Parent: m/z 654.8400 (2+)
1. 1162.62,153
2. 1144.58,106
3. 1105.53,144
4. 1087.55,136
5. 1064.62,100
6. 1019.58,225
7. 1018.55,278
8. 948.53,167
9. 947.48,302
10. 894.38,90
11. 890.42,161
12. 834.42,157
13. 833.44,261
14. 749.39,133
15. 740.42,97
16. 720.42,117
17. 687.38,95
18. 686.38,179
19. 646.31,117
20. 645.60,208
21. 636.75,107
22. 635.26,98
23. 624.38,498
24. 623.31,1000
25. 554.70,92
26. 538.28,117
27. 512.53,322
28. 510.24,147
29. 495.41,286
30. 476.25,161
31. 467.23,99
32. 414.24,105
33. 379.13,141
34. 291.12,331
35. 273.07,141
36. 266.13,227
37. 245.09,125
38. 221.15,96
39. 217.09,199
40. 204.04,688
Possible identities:
* IMIHQPLGGASGQ	99%
Molecular formula: C56H93N17O17S
Calculated mass: 1307.6656 Da
Mass error: -0.1 ppm
Explained intensity: 71%
Bond coverage: 9 of 12
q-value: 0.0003
Measured neutral mass: 1307.665 Da
Ion assignments: 623.31 -> b5 | 204.04 -> y2 | 624.38 -> b5 13C | 291.12 -> y3 | 947.48 -> b9 | 1018.55 -> b10 | 833.44 -> b7 | 1019.58 -> b10 13C | 217.09 -> a2 | 686.38 -> y8 | 948.53 -> b9 13C | 476.25 -> y6 or y10²⁺ | 890.42 -> b8 | 834.42 -> b7 13C | 1162.62 -> b12 | 1105.53 -> b11 | 273.07 -> y3-H2O | 1087.55 -> b11-H2O | 245.09 -> b2 | 720.42 -> b6 | 1144.58 -> b12-H2O | 1064.62 -> y11 | 467.23 -> a4 | 687.38 -> y8 13C

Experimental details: The specimen is from Arabidopsis thaliana. Experimental condition: genotype: DCS5 overexpression (YFP tag); treatment: immunoprecipitation bait DCS5 (YFP tag). Protein cleavage by trypsin. How were the spectra acquired? On Orbitrap Fusion, using HCD. Low-resolution MS/MS; allow 0.5 m/z on fragment masses.